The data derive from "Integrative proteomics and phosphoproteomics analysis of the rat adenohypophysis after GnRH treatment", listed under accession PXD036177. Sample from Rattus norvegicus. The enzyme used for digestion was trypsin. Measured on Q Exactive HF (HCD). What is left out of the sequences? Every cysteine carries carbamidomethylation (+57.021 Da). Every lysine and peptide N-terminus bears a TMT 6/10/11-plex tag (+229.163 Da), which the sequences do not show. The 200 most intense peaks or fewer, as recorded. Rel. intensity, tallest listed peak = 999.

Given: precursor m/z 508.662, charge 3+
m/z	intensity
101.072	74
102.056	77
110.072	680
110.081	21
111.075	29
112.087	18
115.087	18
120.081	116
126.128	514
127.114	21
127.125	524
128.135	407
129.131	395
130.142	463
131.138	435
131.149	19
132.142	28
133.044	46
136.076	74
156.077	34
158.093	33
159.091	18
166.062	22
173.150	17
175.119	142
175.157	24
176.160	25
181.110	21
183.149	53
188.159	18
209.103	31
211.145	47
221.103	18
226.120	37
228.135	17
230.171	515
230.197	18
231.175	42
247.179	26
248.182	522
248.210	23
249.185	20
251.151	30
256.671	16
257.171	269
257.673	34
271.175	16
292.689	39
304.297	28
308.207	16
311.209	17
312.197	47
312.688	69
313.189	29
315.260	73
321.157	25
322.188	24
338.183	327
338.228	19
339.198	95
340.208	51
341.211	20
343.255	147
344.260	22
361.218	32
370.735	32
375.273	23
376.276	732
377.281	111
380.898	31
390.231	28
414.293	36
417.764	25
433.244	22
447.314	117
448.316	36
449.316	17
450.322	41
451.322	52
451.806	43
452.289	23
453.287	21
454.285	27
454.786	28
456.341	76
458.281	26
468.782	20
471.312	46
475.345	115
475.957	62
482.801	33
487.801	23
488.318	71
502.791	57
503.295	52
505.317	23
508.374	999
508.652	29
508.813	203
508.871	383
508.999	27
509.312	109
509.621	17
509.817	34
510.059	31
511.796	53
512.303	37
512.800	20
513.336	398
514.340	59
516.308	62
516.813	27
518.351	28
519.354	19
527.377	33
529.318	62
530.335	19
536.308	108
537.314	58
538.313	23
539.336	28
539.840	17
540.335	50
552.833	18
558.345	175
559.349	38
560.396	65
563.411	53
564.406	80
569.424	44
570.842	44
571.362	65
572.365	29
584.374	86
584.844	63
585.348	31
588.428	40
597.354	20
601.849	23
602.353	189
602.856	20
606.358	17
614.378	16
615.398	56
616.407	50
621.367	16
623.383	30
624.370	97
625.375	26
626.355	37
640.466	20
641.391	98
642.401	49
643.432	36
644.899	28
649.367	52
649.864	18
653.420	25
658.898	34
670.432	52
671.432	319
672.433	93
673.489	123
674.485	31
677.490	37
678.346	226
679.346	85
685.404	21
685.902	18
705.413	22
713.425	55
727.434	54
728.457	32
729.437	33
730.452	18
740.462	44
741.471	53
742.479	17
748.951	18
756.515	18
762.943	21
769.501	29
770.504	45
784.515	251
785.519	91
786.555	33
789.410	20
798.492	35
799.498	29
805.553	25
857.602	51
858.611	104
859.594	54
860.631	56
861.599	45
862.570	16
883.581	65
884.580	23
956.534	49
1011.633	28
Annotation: Imm-Q (101.07) | Imm-H (110.07) | Imm-H M+1 (111.08) | reporter (126.13) | reporter (127.13) | reporter (128.14) | reporter (129.13) | reporter (130.14) | reporter (131.14) | reporter (131.15) | reporter M+1 (132.14) | whole tag (230.17) | whole tag M+1 (231.18) | y(2)²⁺ (257.17) | y(2)²⁺ M+1 (257.67) | y(3)-NH3²⁺ (312.69) | y(3)-NH3²⁺ M+1 (313.19) | a(1) (315.26) | b(1) (343.26) | b(1) M+1 (344.26) | y(4)²⁺ (370.74) | y(1) (376.28) | y(1) M+1 (377.28) | b(2)-NH3 (454.29) | b(2) (471.31) | y(2) (513.34) | y(2) M+1 (514.34) | b(3)-H2O (540.34) | b(3) (558.35) | b(3) M+1 (559.35) | y(3)-H2O (623.38) | y(3)-NH3 (624.37) | y(3)-NH3 M+1 (625.38) | y(3) (641.39) | a(4) (643.43) | b(4)-H2O (653.42) | b(4) (671.43) | b(4) M+1 (672.43) | y(4) (740.46) | a(5) (756.52) | b(5) (784.52) | b(5) M+1 (785.52) | b(6) (883.58) | b(6) M+1 (884.58) | b(7) (1011.63)
Best hit: LQSLLVQHK
Confidence: 0.99
PTMs: only the fixed ones; Share of listed intensity explained: 47%; Bonds covered: 8 of 8; Order not shown by the fragments: none